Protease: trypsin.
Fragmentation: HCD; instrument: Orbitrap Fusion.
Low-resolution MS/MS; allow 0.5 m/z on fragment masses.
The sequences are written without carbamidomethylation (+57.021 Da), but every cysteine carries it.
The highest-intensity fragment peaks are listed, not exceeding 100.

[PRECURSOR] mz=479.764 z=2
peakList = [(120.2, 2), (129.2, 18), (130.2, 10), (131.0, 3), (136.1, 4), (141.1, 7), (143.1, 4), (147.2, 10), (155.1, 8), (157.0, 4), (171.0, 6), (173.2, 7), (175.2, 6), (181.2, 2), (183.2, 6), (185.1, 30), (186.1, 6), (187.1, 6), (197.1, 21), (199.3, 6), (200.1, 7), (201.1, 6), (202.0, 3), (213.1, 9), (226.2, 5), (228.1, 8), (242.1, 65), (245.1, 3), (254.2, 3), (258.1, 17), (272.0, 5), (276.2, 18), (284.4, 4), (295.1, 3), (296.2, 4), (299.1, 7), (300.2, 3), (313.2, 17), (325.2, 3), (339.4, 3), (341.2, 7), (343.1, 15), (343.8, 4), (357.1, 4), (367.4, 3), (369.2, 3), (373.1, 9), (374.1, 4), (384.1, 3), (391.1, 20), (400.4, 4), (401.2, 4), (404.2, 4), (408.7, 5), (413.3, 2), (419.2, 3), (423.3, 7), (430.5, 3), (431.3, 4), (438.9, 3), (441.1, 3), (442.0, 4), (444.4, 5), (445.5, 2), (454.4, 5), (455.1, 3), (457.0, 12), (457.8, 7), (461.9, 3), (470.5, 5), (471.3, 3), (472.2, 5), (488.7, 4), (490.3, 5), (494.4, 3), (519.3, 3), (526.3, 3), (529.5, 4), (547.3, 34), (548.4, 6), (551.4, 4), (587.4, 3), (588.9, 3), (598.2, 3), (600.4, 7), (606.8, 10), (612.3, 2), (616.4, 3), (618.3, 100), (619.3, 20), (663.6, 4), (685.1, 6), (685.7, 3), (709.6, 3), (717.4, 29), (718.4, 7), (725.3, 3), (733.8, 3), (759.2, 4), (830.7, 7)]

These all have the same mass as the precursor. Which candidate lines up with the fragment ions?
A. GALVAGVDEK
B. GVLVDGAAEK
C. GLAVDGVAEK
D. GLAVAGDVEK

A
Matching the b and y ions to the spectrum gives 11 for A, 6 for B, 8 for C and 9 for D.

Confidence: high
Ion assignments: 129.2 [b2 or y1-H2O], 147.2 [y1], 242.1 [b3], 258.1 [y2-H2O], 276.2 [y2], 313.2 [a4], 341.2 [b4], 373.1 [y3-H2O], 391.1 [y3], 472.2 [y4-H2O], 490.3 [y4], 547.3 [y5], 548.4 [y5 M+1], 600.4 [y6-H2O], 618.3 [y6], 619.3 [y6 M+1], 717.4 [y7], 718.4 [y7 M+1]